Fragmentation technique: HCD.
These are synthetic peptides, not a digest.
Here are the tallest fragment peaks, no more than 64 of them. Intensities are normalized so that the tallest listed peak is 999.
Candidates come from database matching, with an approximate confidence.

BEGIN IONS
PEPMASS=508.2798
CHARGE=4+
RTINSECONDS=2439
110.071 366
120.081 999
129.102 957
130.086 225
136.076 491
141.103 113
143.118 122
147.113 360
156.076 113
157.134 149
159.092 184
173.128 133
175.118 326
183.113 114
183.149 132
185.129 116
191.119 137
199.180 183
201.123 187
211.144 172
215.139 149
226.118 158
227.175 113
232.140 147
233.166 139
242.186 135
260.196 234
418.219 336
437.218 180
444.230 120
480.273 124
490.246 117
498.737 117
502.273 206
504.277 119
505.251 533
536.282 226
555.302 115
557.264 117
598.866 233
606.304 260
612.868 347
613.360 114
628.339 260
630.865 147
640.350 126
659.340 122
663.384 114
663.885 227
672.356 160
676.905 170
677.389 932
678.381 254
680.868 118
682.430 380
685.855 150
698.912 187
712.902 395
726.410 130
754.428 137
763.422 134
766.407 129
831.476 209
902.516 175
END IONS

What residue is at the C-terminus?
R = arginine.

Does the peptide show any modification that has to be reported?
Modifications to report: none.

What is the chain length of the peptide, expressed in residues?
18 amino acid residues.

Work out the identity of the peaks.
y1 +R	175.118
y2 +G	232.140
y3 +W	418.219
y4 +S	505.251
y5 +T	606.304
b2 +LL	227.175
b6	682.430
b11++	612.868
b12++ +E	677.389
b13++ +A	712.902
b14++ +T	763.422
b14-H2O++	754.428
a2	199.180
F immonium	120.081
W immonium	159.092

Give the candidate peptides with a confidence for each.
1. LLRALDARPFAEATSWGR	0.99

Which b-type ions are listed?
b2, b6, b11, b12, b13 and b14.

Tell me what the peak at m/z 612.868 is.
The peak at m/z 612.868 comes from b11++, that is, the first 11 residues (LLRALDARPFA), charge 2+.

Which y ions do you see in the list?
y1, y2, y3, y4 and y5.